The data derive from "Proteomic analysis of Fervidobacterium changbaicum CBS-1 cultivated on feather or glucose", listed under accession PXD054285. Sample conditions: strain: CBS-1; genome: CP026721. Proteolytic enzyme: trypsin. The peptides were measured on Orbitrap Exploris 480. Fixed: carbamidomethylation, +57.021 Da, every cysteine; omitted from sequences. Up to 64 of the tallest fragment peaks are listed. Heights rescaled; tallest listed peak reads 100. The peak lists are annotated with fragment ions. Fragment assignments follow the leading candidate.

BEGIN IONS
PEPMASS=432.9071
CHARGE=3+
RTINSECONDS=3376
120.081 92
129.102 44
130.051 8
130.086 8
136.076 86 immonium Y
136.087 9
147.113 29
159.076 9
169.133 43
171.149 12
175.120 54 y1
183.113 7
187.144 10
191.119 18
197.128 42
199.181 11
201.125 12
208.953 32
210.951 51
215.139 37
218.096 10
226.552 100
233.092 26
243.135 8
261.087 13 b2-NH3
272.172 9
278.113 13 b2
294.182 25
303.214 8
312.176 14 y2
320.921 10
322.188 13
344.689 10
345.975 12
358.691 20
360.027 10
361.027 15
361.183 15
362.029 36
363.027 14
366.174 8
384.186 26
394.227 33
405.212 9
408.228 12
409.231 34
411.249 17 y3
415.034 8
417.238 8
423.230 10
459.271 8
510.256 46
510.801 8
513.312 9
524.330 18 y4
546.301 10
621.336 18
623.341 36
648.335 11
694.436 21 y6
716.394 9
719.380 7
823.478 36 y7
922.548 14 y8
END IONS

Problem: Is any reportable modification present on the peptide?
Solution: No modification to report.

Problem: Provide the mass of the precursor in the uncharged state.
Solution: That works out to 1295.699 Da: (m/z − 1.00728) × 3.

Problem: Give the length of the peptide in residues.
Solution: Number of residues: 11.

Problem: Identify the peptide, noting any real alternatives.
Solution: YNPVEGIIVHR
ID confidence: 99%